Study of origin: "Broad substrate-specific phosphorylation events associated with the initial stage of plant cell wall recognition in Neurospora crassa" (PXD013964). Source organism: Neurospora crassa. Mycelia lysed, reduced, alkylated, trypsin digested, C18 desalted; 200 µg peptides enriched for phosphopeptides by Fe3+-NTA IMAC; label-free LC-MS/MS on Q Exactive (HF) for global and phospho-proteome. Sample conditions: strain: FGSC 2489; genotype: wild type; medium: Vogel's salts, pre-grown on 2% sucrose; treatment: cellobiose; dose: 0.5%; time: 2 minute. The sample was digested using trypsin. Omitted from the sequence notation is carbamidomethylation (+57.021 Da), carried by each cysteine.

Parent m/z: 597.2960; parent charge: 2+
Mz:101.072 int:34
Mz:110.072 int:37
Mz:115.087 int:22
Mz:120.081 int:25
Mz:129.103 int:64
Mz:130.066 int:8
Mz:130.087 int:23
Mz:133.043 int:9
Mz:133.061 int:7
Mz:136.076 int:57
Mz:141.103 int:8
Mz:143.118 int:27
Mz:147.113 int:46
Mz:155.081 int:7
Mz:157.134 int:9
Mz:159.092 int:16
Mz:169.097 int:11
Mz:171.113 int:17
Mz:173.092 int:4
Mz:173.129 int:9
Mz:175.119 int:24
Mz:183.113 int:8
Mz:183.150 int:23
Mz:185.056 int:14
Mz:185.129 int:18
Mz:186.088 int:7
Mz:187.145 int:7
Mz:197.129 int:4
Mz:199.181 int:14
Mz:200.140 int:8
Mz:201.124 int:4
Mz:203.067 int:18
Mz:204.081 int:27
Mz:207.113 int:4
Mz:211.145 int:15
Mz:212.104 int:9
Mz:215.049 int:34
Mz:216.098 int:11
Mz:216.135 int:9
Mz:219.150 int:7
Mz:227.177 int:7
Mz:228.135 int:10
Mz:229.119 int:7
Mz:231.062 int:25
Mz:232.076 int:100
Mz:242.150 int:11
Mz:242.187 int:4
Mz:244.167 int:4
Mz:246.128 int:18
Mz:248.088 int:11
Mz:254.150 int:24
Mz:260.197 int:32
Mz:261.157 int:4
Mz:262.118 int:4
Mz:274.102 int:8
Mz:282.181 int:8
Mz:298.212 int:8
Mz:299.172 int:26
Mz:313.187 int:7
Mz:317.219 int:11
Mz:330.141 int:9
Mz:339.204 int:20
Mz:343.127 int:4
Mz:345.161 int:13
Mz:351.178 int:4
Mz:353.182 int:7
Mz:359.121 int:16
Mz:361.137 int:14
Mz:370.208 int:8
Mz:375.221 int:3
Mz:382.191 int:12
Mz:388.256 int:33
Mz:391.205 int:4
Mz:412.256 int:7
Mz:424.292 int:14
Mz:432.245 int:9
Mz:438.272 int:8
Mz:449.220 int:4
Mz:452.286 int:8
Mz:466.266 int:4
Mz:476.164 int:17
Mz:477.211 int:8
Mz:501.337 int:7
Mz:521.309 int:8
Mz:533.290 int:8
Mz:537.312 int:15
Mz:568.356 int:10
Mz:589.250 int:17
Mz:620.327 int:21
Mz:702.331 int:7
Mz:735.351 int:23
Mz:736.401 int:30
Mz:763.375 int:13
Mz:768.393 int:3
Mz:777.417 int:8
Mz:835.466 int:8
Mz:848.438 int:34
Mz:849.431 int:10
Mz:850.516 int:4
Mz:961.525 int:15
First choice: DDQVSQNFIK, 90%
Formula: C51H80N14O19 | Explained intensity: 22% | Species: Neurospora crassa | Precursor neutral mass: 1192.577 Da | Stretches of unproven order: S5-Q6, N7-F8
Matched peaks:
y1-18 129.103
y1 147.113
immonium Q 101.072
y2 260.197
y6 736.401
immonium F 120.081
b2 231.062
y1-17 130.087
a2 203.067
b3 359.121
y7 835.466
y4 521.309
y2-18 242.187
Another precursor seems to contribute: ACIIDSTGDIK (2+), giving b2 232.076, b3 345.161, y4 432.245, y5 533.290, y6 620.327, y7 735.351, y8 848.438, y9 961.525